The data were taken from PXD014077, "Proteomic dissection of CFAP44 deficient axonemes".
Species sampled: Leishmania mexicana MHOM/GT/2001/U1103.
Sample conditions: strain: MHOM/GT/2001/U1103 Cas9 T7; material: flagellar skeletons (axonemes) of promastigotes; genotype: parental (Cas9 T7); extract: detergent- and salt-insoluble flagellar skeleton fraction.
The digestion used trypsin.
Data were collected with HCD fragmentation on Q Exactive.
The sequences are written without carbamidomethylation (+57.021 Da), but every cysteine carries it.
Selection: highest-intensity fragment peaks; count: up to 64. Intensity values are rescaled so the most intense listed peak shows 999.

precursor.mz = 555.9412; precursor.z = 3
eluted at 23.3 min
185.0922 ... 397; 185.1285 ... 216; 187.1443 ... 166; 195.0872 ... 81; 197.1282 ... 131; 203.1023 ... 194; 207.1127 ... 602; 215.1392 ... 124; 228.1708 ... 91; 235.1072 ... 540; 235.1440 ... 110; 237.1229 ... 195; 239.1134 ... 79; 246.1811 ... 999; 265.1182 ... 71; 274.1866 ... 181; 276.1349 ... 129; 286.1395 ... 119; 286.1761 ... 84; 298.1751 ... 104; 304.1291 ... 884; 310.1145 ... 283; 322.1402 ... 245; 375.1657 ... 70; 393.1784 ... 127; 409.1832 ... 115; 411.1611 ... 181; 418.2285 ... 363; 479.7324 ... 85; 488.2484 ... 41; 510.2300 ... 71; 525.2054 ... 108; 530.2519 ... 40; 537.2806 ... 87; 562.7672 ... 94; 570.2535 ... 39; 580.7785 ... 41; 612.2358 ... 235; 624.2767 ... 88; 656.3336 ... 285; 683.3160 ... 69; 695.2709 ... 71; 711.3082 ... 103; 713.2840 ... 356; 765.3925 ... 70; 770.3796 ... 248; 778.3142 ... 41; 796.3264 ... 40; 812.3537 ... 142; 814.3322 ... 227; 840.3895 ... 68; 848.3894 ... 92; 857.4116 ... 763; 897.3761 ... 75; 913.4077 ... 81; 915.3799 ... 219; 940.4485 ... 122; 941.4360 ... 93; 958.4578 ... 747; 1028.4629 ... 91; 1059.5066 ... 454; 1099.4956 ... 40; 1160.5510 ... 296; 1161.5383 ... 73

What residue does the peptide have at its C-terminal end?
Lysine, i.e. K.

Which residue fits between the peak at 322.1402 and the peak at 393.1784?
Peak-to-peak difference 71.0382; matches alanine (A), residue mass 71.0371.

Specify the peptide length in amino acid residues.
16 residues in total.

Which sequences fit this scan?
- GTYALTTTSNTHGDVK (confidence 99%)

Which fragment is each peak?
y2 = 246.1811, y4 = 418.2285, y6 = 656.3336, y7 = 770.3796, y8 = 857.4116, y9 = 958.4578, y9++ = 479.7324, y10 = 1059.5066, y10++ = 530.2519, y11 = 1160.5510, y11++ = 580.7785, b3 = 322.1402, b4 = 393.1784, y2-H2O = 228.1708, y5-H2O = 537.2806, y8-NH3 = 840.3895, y9-H2O = 940.4485, y9-NH3 = 941.4360, b3-H2O = 304.1291, b4-H2O = 375.1657, b5-H2O = 488.2484, int. TT-H2O = 185.0922, int. AL = 185.1285, int. LT-CO = 187.1443, int. HG = 195.0872, int. LT-H2O = 197.1282, int. TT = 203.1023, int. YA-CO = 207.1127, int. LT = 215.1392, int. YA = 235.1072, int. TY-CO = 237.1229, int. TH = 239.1134, int. TY = 265.1182, int. ALT = 286.1761, int. HGD = 310.1145, int. HGDV = 409.1832, int. THGD = 411.1611

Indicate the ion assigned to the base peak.
m/z 246.1811 is due to y2, that is, the last 2 residues (VK), charge 1+.